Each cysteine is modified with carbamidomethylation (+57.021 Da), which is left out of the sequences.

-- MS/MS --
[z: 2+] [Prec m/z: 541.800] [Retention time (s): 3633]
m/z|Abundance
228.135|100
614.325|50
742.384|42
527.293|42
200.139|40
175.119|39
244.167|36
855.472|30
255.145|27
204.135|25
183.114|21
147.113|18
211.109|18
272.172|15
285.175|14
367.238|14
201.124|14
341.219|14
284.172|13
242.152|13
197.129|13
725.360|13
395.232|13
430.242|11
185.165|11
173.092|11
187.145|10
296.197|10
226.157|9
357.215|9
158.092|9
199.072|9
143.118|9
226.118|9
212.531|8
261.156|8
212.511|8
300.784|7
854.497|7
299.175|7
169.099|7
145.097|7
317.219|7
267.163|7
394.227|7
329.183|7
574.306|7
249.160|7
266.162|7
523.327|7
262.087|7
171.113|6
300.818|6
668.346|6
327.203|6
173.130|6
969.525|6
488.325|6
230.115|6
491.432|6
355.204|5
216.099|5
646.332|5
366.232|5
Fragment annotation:
175.119	y1 +R
272.172	y2 +P
430.242	y4 +GT
527.293	y5 +P
614.325	y6 +S
742.384	y7 +Q
855.472	y8 +L
228.135	b2 +LN
341.219	b3 +L
158.092	y1-NH3
255.145	y2-NH3
725.360	y7-NH3
211.109	b2-NH3
200.139	a2
216.099	QS internal
242.152	LQ internal
329.183	LQS internal
Peptide candidates:
- LNLQSPGTPR 0.99
Modified residues: none
Formula: C46H79N15O15
Explained intensity: 51%
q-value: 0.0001
Source protein: DIS3-like exonuclease 2 (Dis3l2, A0A0G2K6W6)
Protein positions: 8-17
Protein's organism: Rattus norvegicus
Observed mass: 1081.585 Da

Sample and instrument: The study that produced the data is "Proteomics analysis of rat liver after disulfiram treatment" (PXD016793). The sample analysed here came from Rattus norvegicus. Conditions of this sample: strain: Sprague-Dawley; material: liver; treatment: disulfiram; dose: 100 mg/kg body weight; medium: standard diet; time: 12 weeks. Proteins were proteolysed with trypsin. The peptide ions were fragmented by HCD; the mass spectrometer was Q Exactive.